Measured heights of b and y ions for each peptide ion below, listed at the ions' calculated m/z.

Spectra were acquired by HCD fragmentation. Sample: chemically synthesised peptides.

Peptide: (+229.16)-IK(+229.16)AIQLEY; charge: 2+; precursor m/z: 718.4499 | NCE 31
182.081 2 y1+
311.124 1 y2+
343.254 5 b1+
442.820 23 b4++
506.850 80 b5++
563.392 52 b6++
627.913 100 b7++
700.512 4 b2+
736.388 1 y6+
771.549 7 b3+
884.633 11 b4+
1012.692 14 b5+
1093.646 7 y7+
1125.776 5 b6+
1254.819 2 b7+

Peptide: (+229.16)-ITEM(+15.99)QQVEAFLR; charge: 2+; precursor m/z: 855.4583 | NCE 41
175.119 100 y1+
288.203 15 y2+
343.254 93 b1+
435.271 15 y3+
444.302 46 b2+
506.309 90 y4+
573.345 72 b3+
635.351 16 y5+
720.380 13 b4+
734.420 15 y6+
848.439 13 b5+
862.478 14 y7+
976.497 9 b6+
990.537 25 y8+
1075.566 2 b7+
1204.608 3 b8+

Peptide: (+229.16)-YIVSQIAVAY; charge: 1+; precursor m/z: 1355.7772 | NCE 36
253.118 1 y2+
393.234 96 b1+
506.318 100 b2+
605.386 72 b3+
692.418 56 b4+
820.477 90 b5+
933.561 45 b6+
1004.598 40 b7+
1103.666 5 b8+
1174.703 2 b9+

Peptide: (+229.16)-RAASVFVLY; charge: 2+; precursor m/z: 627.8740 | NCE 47
182.081 27 y1+
295.165 10 y2+
308.192 62 b4++
357.727 45 b5++
386.271 21 b1+
431.261 45 b6++
457.308 5 b2+
480.795 4 b7++
528.346 9 b3+
615.378 64 b4+
714.446 100 b5+
861.514 74 b6+
960.583 5 b7+

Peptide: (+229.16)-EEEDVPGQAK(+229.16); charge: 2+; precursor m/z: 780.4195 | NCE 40
359.213 17 b1+
376.276 20 y1+
447.313 15 y2+
488.255 8 b2+
617.298 7 b3+
632.393 6 y4+
729.446 57 y5+
732.325 100 b4+
828.514 10 y6+
831.393 23 b5+
985.468 4 b7+

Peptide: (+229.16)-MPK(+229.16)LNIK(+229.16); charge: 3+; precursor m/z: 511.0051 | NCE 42
361.211 75 b1+
376.276 49 y1+
408.264 12 b3++
458.263 2 b2+
464.806 7 b4++
489.360 20 y2+
521.828 25 b5++
537.376 6 y5++
578.370 5 b6++
585.902 100 y6++
603.403 25 y3+
716.487 18 y4+
815.521 1 b3+
1042.648 2 b5+
1170.797 1 y6+

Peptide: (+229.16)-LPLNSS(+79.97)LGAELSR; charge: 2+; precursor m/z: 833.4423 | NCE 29
175.119 10 y1+
262.151 4 y2+
343.254 100 b1+
375.235 10 y3+
504.278 4 y4+
553.391 5 b3+
575.315 2 y5+
632.336 8 y6+
662.319 5 y12++
667.434 5 b4+
745.420 15 y7+
754.466 3 b5+
1291.650 3 b10+
1323.630 17 y12+

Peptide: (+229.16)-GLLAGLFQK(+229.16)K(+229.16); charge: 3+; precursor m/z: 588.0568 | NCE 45
287.192 75 b1+
376.276 53 y1+
400.276 100 b2+
431.300 4 y3++
504.834 8 y4++
513.360 73 b3+
561.376 4 y5++
584.397 45 b4+
589.887 6 y6++
625.405 10 y7++
641.418 80 b5+
681.947 6 y8++
693.947 4 b9++
733.534 15 y2+
738.489 4 y9++
754.502 42 b6+
861.592 10 y3+
901.571 19 b7+
1008.661 15 y4+
1029.629 11 b8+
1121.745 4 y5+
1178.766 13 y6+
1249.803 12 y7+

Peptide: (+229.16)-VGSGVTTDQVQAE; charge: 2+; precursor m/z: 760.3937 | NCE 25
148.060 20 y1+
219.098 31 y2+
329.239 10 b1+
347.156 69 y3+
446.225 6 y4+
530.314 3 b4+
574.283 4 y5+
629.382 79 b5+
730.430 54 b6+
831.477 36 b7+
891.405 4 y8+
946.504 34 b8+
1074.563 74 b9+
1173.631 100 b10+
1301.690 16 b11+

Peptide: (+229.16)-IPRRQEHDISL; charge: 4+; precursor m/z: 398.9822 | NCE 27
132.102 8 y1+
219.134 7 y2+
382.895 5 b7+++
421.237 100 b8+++
458.932 15 b9+++
487.942 25 b10+++
505.309 2 b6++
631.352 2 b8++

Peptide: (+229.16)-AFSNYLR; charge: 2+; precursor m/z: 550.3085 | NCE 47
175.119 100 y1+
288.203 10 y2+
301.207 51 b1+
448.276 39 b2+
451.266 6 y3+
535.308 44 b3+
565.309 3 y4+
649.351 61 b4+
652.341 5 y5+
799.410 3 y6+
812.414 4 b5+

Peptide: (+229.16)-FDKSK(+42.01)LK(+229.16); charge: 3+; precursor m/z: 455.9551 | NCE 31
245.184 2 y2++
310.684 6 b3++
330.236 4 y3++
373.752 2 y4++
376.276 71 y1+
439.253 6 b5++
489.360 100 y2+
620.361 14 b3+
659.465 7 y3+
707.393 7 b4+
746.497 4 y4+
877.498 2 b5+